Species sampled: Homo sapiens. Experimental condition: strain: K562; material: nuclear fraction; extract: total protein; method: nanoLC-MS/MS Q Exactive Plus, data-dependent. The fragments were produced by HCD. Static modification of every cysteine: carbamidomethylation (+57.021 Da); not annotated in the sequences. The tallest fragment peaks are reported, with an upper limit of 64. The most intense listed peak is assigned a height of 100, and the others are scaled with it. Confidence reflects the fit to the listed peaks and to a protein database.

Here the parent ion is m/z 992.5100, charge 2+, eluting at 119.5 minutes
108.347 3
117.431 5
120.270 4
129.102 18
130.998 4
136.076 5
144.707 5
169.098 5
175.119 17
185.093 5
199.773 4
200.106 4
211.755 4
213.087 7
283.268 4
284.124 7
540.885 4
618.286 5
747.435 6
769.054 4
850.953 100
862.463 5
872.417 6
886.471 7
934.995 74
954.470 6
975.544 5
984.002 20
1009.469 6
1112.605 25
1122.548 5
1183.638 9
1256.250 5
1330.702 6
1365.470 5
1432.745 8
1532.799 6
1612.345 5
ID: DPAPATTFAHLDATTVLSR [99%]
PTMs: none
Molecular formula: C87H138N24O29
Error: -0.4 ppm
Explained intensity: 76%
Source protein: ATP synthase F(1) complex subunit beta, mitochondrial (ATP5F1B, P06576)
Organism: Homo sapiens
Interpreted peaks: 175.12 -> y1, 747.44 -> y7, 862.46 -> y8, 975.54 -> y9, 1112.61 -> y10, 1183.64 -> y11, 1330.70 -> y12, 1532.80 -> y14, 850.95 -> y16^2+, 886.47 -> y17^2+, 935.00 -> y18^2+, 213.09 -> b2, 284.12 -> b3, 872.42 -> b9, 1009.47 -> b10, 1122.55 -> b11, 185.09 -> a2, 984.00 -> p-NH3^2+, 169.10 -> PA internal